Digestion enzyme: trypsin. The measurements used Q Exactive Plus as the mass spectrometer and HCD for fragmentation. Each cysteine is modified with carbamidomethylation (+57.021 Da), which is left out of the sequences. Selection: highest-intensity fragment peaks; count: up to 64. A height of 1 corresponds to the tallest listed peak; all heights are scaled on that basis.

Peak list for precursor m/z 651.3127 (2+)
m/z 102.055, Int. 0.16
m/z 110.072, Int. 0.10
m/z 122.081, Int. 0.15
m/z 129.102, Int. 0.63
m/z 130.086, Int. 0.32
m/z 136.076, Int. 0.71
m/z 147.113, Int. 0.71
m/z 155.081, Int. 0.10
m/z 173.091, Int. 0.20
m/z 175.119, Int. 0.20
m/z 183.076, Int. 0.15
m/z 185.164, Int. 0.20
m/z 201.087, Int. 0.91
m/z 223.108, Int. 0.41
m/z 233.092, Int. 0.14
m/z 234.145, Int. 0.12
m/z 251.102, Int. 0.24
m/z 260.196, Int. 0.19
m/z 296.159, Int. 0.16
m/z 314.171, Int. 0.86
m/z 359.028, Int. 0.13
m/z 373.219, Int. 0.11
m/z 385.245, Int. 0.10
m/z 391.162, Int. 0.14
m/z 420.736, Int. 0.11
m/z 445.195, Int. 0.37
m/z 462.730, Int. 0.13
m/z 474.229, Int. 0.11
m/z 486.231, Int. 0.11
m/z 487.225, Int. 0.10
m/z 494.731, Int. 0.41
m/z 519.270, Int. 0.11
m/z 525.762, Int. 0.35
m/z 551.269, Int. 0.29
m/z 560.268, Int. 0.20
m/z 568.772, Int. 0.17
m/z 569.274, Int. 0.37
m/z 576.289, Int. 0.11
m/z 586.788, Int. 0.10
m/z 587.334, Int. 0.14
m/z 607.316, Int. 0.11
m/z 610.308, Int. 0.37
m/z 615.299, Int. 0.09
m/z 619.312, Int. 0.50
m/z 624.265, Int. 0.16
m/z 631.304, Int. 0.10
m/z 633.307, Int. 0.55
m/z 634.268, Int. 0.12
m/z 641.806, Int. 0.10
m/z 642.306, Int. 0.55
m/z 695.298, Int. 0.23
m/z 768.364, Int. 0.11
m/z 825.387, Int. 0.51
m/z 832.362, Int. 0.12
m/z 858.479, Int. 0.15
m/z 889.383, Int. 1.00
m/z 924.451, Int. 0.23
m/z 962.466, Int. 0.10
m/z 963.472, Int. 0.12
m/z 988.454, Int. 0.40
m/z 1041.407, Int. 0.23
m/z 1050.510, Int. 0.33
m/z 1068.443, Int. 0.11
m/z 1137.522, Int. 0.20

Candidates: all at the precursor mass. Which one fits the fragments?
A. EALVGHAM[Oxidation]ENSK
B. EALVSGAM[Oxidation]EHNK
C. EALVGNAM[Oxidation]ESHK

Answer: A

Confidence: 0.99
Interpreted peaks: 147.113 y1 +K | 234.145 y2 +S | 624.265 y5 +M[Oxidation]EN | 695.298 y6 +A | 832.362 y7 +H | 889.383 y8 +G | 445.195 y8 2+ | 988.454 y9 +V | 494.731 y9 2+ | 551.269 y10 2+ +L | 586.788 y11 2+ +A | 201.087 b2 +EA | 314.171 b3 +L | 607.316 b6 +VGH | 825.387 b8 +AM[Oxidation] | 129.102 y1-H2O | 130.086 y1-NH3 | 560.268 y5-CH4SO | 631.304 y6-CH4SO | 768.364 y7-CH4SO | 924.451 y9-CH4SO | 462.730 y9-CH4SO 2+ | 519.270 y10-CH4SO 2+ | 183.076 b2-H2O | 296.159 b3-H2O | 102.055 a1 | 173.091 a2 | 619.312 precursor-CH4SO 2+ | 642.306 precursor-H2O 2+ | 110.072 imm. H